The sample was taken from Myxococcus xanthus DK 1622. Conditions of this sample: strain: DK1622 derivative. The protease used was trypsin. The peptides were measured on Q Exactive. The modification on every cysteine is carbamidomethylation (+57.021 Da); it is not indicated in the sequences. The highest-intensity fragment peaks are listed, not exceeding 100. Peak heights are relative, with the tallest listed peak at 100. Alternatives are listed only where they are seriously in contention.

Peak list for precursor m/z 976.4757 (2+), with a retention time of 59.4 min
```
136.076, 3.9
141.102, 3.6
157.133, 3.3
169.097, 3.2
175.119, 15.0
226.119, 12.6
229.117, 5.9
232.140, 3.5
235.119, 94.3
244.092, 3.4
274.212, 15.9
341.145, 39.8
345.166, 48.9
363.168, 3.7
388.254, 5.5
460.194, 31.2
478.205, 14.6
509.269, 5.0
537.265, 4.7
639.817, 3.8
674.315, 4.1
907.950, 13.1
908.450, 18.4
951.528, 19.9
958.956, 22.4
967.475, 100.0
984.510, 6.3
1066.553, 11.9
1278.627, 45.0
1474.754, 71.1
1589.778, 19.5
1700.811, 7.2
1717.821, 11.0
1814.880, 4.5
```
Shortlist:
* HPQDPVPDDAFLSTTVGR (0.99)
Modifications: none
Elemental formula: C85H130N24O29
Precursor error: -3.4 ppm
Bonds covered: 9 of 17
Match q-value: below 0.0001
Source protein: Polyketide synthase type I (MXAN_3620, Q1D6B6)
Taxon: Myxococcus xanthus
Precursor neutral mass: 1950.937 Da
Order taken from the database: P5-V6, P7-D8, A10-V16
Fragment ions:
y1: 175.119
internal PQ: 226.119
y2: 232.140
b2: 235.119
internal QD: 244.092
internal PQD: 341.145
b3-H2O: 345.166
b4-H2O: 460.194
b4: 478.205
internal PQDPV: 537.265
y12²⁺: 639.817
b6: 674.315
y17²⁺: 907.950
y17²⁺ iso1: 908.450
y9: 951.528
precursor-H2O²⁺: 967.475
y10: 1066.553
y12: 1278.627
y14: 1474.754
y15: 1589.778
y16-NH3: 1700.811
y16: 1717.821
y17: 1814.880